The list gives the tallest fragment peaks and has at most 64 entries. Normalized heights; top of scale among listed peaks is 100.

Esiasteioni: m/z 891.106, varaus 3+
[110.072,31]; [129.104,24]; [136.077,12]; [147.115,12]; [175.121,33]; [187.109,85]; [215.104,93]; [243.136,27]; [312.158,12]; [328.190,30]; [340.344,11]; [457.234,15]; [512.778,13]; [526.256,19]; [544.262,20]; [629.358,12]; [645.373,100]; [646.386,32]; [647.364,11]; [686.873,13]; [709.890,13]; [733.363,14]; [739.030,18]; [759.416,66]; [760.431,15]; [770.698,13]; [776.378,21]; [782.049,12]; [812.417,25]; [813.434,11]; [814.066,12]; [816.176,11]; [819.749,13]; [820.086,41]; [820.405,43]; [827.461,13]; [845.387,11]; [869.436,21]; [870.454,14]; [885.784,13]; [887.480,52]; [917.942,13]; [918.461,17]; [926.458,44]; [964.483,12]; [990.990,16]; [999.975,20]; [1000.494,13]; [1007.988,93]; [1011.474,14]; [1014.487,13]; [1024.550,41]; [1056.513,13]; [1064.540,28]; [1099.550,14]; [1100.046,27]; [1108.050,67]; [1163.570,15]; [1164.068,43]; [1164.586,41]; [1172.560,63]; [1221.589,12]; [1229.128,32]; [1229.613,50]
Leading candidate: DVIESLYNNHDSFLHQNPPYLR
How sure: confident, 99%
Modified residues: none; Monoisotopic mass: 2670.2827 Da; Cleavages seen: 13 of 21; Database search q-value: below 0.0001
Matched peaks: y5 = 645.373, y16++ = 1007.988, b2 = 215.104, a2 = 187.109, y18++ = 1108.050, y6 = 759.416, y19++ = 1172.560, y7 = 887.480, y15++ = 926.458, y19-NH3++ = 1164.068, b7 = 820.405, y8 = 1024.550, y1 = 175.121, y20++ = 1229.128, imm(H) = 110.072, b3 = 328.190, y17++ = 1064.540, y18-NH3++ iso1 = 1100.046, IE internal = 243.136, y13++ = 812.417, y14++ = 869.436, b5 = 544.262, b5-H2O = 526.256, y19-H2O++ = 1163.570, b4 = 457.234, y18-NH3++ = 1099.550, y7-NH3 = 870.454, y20+++ = 819.749, y8++ = 512.778, y15-NH3++ = 917.942, imm(Y) = 136.077, y19+++ = 782.049

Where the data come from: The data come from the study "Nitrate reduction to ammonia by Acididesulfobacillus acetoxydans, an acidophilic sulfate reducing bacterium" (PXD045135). The sample derives from Acididesulfobacillus acetoxydans. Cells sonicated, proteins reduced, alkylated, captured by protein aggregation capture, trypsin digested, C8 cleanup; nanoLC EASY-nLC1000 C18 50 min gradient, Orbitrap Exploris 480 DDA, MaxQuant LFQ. The digesting enzyme was trypsin. Spectra from Orbitrap Exploris 480, fragmentation method HCD.